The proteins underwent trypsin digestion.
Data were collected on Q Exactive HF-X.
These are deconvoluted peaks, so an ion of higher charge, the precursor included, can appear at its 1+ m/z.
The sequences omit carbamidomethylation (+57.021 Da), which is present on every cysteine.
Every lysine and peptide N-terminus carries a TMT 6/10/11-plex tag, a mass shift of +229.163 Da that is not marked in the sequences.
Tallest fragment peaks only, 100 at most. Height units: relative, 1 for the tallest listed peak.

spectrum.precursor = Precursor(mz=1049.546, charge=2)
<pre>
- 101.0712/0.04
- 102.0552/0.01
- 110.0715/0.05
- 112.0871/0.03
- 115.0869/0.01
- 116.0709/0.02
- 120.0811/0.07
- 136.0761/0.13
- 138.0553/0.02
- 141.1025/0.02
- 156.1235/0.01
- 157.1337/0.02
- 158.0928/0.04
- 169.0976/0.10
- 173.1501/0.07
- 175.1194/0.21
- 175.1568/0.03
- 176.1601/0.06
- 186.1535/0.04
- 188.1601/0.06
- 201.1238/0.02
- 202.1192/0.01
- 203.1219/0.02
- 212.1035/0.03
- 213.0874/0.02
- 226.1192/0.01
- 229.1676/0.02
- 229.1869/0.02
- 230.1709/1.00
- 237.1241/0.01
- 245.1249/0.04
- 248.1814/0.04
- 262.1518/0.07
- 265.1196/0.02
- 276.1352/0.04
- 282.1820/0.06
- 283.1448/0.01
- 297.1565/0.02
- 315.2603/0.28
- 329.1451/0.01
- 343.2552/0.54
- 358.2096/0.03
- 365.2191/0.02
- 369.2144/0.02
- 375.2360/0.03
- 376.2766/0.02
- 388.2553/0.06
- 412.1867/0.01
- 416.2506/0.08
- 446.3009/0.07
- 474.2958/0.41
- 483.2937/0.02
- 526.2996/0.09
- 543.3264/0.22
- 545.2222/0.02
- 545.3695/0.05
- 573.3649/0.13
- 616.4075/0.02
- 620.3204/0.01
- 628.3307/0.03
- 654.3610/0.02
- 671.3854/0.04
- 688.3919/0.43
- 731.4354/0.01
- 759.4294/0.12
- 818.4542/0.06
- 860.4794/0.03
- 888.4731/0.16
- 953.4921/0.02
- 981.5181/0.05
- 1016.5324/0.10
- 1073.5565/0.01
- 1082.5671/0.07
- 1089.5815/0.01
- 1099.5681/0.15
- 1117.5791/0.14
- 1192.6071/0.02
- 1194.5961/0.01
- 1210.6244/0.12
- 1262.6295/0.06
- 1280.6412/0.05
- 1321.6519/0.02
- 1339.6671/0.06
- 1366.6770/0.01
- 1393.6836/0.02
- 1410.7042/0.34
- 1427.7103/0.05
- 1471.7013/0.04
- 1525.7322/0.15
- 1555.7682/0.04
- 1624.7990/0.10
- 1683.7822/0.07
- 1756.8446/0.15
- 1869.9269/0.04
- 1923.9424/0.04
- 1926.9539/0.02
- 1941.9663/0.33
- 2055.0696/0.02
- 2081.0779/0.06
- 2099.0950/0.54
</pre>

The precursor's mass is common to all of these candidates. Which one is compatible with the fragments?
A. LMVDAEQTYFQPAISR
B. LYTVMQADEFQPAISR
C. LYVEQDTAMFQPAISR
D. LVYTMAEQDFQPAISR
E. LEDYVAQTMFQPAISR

A
Totals of matched b and y ions: 24 for A, 11 for B, 11 for C, 11 for D and 11 for E.

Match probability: 99%
What each peak is: [(230.1709, "intact tag"), (343.2552, "b1"), (688.3919, "b4"), (474.2958, "b2"), (1410.7042, "y12"), (315.2603, "a1"), (543.3264, "y5"), (175.1194, "y1"), (888.4731, "b6"), (1099.5681, "b8-H2O"), (1525.7322, "y13"), (1117.5791, "b8"), (573.3649, "b3"), (136.0761, "Imm-Y"), (1210.6244, "y10"), (759.4294, "b5"), (169.0976, "PA internal"), (1016.5324, "b7"), (1624.7990, "y14"), (526.2996, "y5-NH3"), (120.0811, "Imm-F"), (262.1518, "y2"), (1082.5671, "y9"), (446.3009, "a2"), (1339.6671, "y11"), (1262.6295, "b9-H2O"), (818.4542, "y7"), (282.1820, "PAI internal"), (981.5181, "y8"), (545.3695, "a3"), (1280.6412, "b9"), (1427.7103, "b10"), (245.1249, "y2-NH3"), (671.3854, "y6"), (101.0712, "Imm-Q"), (1555.7682, "b11"), (158.0928, "y1-NH3"), (276.1352, "FQ internal"), (112.0871, "Imm-R-NH3"), (860.4794, "a6"), (375.2360, "y3"), (358.2096, "y3-NH3"), (141.1025, "PA-CO internal"), (369.2144, "PAIS internal"), (201.1238, "IS internal"), (654.3610, "y6-NH3"), (297.1565, "QPA internal"), (1192.6071, "y10-H2O"), (1393.6836, "y12-NH3"), (265.1196, "TY internal"), (1321.6519, "y11-H2O"), (329.1451, "AEQ internal"), (1089.5815, "a8"), (226.1192, "QP internal"), (102.0552, "Imm-E"), (412.1867, "TYF internal"), (731.4354, "a5"), (237.1241, "TY-CO internal")]